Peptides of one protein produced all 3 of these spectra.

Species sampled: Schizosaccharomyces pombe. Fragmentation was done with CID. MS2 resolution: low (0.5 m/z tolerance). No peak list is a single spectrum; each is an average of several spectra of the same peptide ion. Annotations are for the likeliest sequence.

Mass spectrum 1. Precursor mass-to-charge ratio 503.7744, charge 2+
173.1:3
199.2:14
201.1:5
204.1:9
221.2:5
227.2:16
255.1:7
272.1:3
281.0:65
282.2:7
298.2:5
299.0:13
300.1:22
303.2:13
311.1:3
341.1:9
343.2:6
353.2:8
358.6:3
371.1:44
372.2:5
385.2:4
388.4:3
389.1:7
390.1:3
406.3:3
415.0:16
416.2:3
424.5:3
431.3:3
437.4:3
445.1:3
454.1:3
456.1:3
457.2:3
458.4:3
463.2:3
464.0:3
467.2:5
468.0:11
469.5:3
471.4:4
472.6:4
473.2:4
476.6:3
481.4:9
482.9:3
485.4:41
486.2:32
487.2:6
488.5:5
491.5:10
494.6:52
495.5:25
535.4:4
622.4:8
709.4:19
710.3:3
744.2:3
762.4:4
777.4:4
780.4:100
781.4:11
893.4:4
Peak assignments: y(4) (406.3), y(5) (535.4), y(6) (622.4), y(7) (709.4), y(8) (780.4), y(9) (893.4), b(2) (227.2), b(3) (298.2), b(4) (385.2), y(8)-H2O (762.4), a(2) (199.2), p-H2O^2 (494.6), y(7) 13C (710.3), y(8) 13C (781.4)
Possible peptides: {"LLASSEATSK": 0.99}

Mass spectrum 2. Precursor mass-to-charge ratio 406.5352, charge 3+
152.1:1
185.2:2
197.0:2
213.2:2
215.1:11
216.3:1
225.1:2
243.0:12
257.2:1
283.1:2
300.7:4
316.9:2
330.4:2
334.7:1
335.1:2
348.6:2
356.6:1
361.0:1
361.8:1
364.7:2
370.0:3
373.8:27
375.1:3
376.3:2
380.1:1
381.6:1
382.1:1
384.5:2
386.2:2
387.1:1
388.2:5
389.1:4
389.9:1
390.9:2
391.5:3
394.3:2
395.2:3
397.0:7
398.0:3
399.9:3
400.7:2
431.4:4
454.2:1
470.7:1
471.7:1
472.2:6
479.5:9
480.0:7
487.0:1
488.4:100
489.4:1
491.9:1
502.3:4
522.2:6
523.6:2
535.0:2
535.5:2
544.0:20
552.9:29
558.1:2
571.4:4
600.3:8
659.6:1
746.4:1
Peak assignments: y(3) (375.1), y(6)^2 (373.8), y(7)^2 (431.4), y(8)^2 (488.4), y(9)^2 (552.9), b(2) (243.0), b(4) (472.2), a(2) (215.1), y(8)-H2O^2 or y(8)-NH3^2 (479.5), y(9)-H2O^2 or y(9)-NH3^2 (544.0)
Possible peptides: {"LENDSHFSLR": 0.99}

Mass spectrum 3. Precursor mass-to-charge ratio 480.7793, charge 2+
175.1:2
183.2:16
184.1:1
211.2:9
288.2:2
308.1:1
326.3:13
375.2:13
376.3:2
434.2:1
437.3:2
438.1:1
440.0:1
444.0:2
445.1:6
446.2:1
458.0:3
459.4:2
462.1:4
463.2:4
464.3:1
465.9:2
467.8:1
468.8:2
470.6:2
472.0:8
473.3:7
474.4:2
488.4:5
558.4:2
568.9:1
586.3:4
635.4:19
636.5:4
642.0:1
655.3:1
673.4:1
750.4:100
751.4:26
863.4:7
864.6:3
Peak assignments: y(1) (175.1), y(2) (288.2), y(3) (375.2), y(4) (488.4), y(5) (635.4), y(6) (750.4), y(7) (863.4), b(2) (211.2), b(3) (326.3), b(4) (473.3), b(5) (586.3), b(6) (673.4), a(2) (183.2), p-H2O^2 (472.0), y(3) 13C (376.3), b(4) 13C (474.4), y(5) 13C (636.5), y(6) 13C (751.4), y(7) 13C (864.6)
Possible peptides: {"PIDFISLR": 0.99}

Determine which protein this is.
Cell division control protein 73 (cdc73, Q9UUE7).

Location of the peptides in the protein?
LLASSEATSK (19-28), LENDSHFSLR (58-67), PIDFISLR (167-174).

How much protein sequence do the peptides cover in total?
Of the 371 residues in the protein, the peptides cover 28, or 8%.